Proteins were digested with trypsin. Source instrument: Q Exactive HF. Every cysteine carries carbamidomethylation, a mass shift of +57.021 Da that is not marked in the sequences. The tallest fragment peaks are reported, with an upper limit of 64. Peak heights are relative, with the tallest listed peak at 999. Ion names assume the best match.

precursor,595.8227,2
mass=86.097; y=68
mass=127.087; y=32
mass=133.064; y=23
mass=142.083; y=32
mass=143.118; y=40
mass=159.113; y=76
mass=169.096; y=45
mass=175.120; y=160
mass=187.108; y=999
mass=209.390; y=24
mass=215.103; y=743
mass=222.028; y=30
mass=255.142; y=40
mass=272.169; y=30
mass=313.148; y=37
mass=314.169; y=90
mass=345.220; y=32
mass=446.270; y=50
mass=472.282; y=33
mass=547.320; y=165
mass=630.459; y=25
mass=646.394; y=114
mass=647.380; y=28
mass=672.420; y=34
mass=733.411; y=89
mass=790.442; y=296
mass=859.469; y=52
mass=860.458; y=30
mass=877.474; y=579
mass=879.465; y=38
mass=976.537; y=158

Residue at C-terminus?
R, arginine.

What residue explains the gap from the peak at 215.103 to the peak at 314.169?
Gap: 99.066 | Match: valine (V) | Residue mass: 99.068

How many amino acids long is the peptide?
Number of residues: 12.

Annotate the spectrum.
175.120 = y1, 187.108 = a2, 215.103 = b2, 314.169 = b3, 345.220 = y3, 446.270 = y4, 547.320 = y5, 646.394 = y6, 733.411 = y7, 790.442 = y8, 859.469 = y9-H2O, 860.458 = y9-NH3, 877.474 = y9, 976.537 = y10

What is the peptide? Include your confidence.
DVVSGSVTTAVR
How sure: 99%

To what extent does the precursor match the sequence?
Referenced to the computed m/z of 595.8224, the error is +0.5 ppm.

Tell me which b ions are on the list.
b2 and b3.

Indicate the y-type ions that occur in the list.
y1, y3, y4, y5, y6, y7, y8, y9 and y10.

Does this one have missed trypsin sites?
Missed cleavages: none.